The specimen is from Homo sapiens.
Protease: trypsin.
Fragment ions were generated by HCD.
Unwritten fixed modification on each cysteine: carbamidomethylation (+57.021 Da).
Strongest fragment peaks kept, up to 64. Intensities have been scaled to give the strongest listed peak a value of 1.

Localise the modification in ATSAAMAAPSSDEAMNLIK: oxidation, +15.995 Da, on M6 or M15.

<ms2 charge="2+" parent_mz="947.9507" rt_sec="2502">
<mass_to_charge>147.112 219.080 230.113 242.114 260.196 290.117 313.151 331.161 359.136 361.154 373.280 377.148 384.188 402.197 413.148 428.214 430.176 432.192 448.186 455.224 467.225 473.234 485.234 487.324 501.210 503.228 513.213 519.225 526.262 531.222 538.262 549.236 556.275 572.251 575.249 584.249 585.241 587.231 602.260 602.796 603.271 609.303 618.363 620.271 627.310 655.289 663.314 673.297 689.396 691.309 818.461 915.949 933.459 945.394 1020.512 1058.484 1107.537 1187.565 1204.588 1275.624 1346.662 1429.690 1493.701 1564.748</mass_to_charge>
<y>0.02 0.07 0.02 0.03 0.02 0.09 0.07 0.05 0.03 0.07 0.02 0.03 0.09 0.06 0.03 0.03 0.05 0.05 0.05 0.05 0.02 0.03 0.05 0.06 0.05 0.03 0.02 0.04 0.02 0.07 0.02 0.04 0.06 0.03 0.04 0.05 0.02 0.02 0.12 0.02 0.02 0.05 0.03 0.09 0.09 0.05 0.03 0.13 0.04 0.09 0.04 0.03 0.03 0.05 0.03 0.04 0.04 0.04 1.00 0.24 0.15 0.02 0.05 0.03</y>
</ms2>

The answer is M6, corresponding to ATSAAM[Oxidation]AAPSSDEAMNLIK. Localization to M6 is in line with y11 at 1204.588, y12 at 1275.624 and y13 at 1346.662; localization to M15 is not.

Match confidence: 99%
Peak identities: 147.112 -> y1, 219.080 -> internal-AM[Oxidation], 230.113 -> internal-SAA, 242.114 -> b3-H2O, 260.196 -> y2, 290.117 -> internal-AAM[Oxidation], 313.151 -> b4-H2O, 331.161 -> b4, 361.154 -> internal-AAM[Oxidation]A, 373.280 -> y3, 377.148 -> internal-SAAM[Oxidation], 384.188 -> b5-H2O, 402.197 -> b5, 485.234 -> b6-CH4SO, 487.324 -> y4, 531.222 -> b6-H2O, 549.236 -> b6, 556.275 -> b7-CH4SO, 587.231 -> internal-PSSDEA, 602.260 -> b7-H2O, 602.796 -> y11++, 618.363 -> y5, 620.271 -> b7, 627.310 -> b8-CH4SO, 663.314 -> a8, 673.297 -> b8-H2O, 689.396 -> y6, 691.309 -> b8, 915.949 -> prec-CH4SO++, 933.459 -> y8, 1020.512 -> y9, 1107.537 -> y10, 1187.565 -> y11-NH3, 1204.588 -> y11, 1275.624 -> y12, 1346.662 -> y13, 1429.690 -> y14-CH4SO, 1493.701 -> y14, 1564.748 -> y15